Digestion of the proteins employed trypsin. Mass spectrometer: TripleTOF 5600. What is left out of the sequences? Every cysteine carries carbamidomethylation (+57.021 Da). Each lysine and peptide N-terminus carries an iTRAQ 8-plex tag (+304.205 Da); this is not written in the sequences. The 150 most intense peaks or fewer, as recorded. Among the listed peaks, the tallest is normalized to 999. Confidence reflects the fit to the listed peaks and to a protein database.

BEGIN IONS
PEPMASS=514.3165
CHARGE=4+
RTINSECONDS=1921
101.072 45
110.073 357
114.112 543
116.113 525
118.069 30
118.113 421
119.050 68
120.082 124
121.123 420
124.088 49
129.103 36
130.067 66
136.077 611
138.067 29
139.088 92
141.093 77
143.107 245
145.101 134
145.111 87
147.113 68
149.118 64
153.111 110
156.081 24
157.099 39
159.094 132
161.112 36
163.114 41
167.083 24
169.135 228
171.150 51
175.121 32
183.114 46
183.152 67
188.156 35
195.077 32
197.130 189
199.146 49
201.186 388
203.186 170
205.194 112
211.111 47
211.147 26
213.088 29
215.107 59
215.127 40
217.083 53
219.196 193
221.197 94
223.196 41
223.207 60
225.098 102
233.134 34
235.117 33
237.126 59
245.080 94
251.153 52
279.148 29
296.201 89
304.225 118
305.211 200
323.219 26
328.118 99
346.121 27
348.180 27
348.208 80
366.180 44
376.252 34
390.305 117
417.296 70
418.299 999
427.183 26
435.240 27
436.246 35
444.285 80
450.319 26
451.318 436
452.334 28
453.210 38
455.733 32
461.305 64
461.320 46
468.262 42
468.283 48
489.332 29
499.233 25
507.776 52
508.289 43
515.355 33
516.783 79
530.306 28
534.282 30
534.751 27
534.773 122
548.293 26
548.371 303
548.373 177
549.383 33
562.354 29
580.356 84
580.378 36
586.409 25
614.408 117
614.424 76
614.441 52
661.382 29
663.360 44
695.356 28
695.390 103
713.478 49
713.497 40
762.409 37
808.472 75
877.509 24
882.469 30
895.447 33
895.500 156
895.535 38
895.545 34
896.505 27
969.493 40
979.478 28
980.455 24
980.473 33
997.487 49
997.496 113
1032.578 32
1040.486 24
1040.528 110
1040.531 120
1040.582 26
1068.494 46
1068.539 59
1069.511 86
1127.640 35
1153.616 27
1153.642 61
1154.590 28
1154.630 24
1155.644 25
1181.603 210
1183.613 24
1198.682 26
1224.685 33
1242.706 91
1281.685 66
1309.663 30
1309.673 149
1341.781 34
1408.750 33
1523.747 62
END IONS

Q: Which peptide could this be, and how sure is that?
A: LPVVVPLHSLDEK, almost certain

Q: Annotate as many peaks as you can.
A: [(418.299, "b1"), (114.112, "tag reporter"), (116.113, "tag reporter"), (451.318, "y1"), (118.113, "tag reporter"), (121.123, "tag reporter"), (110.073, "Imm-H"), (305.211, "tag ion"), (895.500, "y5"), (390.305, "a1"), (695.390, "y3"), (1242.706, "y8"), (580.356, "y2"), (516.783, "y6++"), (614.424, "b3"), (808.472, "y4"), (507.776, "y6-H2O++"), (713.478, "b4"), (453.210, "internal HSLD"), (580.378, "b8++"), (1127.640, "y7-H2O"), (1341.781, "y9"), (1224.685, "y8-H2O"), (1032.578, "y6"), (562.354, "y2-H2O"), (896.505, "y5 M+1"), (877.509, "y5-H2O")]

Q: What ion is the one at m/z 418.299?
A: Peak at m/z 418.299, assigned b1: the first residue (L), charge 1+.

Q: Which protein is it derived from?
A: ClpX-type ZB domain-containing protein (CLPX, A0ABI7YHG1), residues 512 to 524.

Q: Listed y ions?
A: y1, y2, y3, y4, y5, y6, y8 and y9.

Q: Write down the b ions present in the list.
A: b1, b3, b4 and b8.